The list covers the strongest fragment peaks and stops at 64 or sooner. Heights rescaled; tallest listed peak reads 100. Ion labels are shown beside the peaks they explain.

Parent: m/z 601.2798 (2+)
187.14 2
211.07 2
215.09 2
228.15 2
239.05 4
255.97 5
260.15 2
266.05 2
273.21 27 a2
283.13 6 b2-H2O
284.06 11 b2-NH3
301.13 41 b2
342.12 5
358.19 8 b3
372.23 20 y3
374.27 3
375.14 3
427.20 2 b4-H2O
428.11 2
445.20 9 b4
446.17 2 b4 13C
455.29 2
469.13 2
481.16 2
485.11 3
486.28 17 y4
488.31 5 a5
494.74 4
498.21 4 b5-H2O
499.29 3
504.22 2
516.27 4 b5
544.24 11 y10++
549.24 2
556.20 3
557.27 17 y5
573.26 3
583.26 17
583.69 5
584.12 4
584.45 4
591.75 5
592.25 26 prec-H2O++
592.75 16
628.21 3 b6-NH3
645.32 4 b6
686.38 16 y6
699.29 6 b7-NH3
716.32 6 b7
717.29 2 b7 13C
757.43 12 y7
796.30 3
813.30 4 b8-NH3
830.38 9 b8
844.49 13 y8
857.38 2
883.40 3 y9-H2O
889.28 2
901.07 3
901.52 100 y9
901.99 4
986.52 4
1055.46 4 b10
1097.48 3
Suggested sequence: NWGSAEANPQK
Match confidence: 0.99
Could also be: nothing close
Molecular formula: C51H76N16O18
Share of listed intensity explained: 75%
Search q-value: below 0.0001
Protein: YABBY protein C-terminal domain-containing protein (AB1Y20_002657, A0AB34J975)
Location: 299-309
Taxon: Prymnesium parvum
Precursor neutral mass: 1200.545 Da

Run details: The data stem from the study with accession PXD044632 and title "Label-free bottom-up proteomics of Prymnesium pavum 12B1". Species sampled: Prymnesium parvum. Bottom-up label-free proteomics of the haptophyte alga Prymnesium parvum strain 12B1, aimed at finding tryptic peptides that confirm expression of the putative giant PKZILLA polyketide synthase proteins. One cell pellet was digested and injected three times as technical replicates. Conditions of this sample: strain: 12B1; material: lyophilized cell pellet; extract: tryptic peptides (urea/SDS lysate). Proteins were subjected to digestion with trypsin. Acquired on Orbitrap Fusion with CID. The fragment scans are low resolution (about ±0.5 m/z).